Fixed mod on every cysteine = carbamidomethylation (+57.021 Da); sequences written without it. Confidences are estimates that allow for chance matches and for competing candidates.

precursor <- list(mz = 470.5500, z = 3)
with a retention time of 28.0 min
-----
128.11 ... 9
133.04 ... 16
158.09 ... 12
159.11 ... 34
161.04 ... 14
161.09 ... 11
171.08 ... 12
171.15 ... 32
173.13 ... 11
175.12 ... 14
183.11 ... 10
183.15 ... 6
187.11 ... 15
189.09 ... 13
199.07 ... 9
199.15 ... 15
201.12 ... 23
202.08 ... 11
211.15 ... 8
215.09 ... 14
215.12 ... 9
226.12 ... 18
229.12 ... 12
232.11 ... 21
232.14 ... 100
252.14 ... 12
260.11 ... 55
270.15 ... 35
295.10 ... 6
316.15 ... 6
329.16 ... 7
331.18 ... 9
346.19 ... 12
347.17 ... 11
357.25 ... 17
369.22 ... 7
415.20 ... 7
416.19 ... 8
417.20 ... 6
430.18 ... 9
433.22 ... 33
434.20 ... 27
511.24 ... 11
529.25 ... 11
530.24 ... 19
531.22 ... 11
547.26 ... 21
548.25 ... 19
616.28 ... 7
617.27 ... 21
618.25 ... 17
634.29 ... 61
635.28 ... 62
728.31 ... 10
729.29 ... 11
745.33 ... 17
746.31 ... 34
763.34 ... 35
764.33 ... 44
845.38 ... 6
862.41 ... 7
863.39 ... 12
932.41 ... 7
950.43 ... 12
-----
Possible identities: {"CVVTSVESNSN[Deamidated]GR": "leaning", "CVVTSVESN[Deamidated]SNGR": "doubtful"}
The peaks do not settle the modification site.
Observed mass: 1408.628 Da
Fragment ions (top candidate): 232.14 (y2+); 635.28 (y6+); 260.11 (b2+); 764.33 (y7+); 746.31 (y7-H2O+); 159.11 (internal SV-CO); 171.15 (internal VV-CO); 434.20 (y4+); 201.12 (internal VT); 617.27 (y6-H2O+); 232.11 (a2+); 547.26 (b5+); 548.25 (y5+); 530.24 (y5-H2O+); 618.25 (y6-NH3+); 133.04 (a1+); 199.15 (internal VV); 187.11 (internal SV); 175.12 (y1+); 189.09 (internal TS); 863.39 (y8+); 950.43 (y9+); 158.09 (y1-NH3+); 229.12 (internal VE); 171.08 (internal TS-H2O); 173.13 (internal VT-CO); 347.17 (y3+); 161.09 (internal TS-CO); 202.08 (internal SN); 529.25 (b5-H2O+); 531.22 (y5-NH3+); 183.11 (internal VT-H2O); 331.18 (a3+); 215.12 (y2-NH3+); 416.19 (y4-H2O+); 932.41 (y9-H2O+); 329.16 (y3-H2O+); 862.41 (b8+); 316.15 (internal SVE); 845.38 (y8-H2O+); 417.20 (internal TSVE)

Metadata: The sample under study is from Homo sapiens. The data were collected using HCD fragmentation.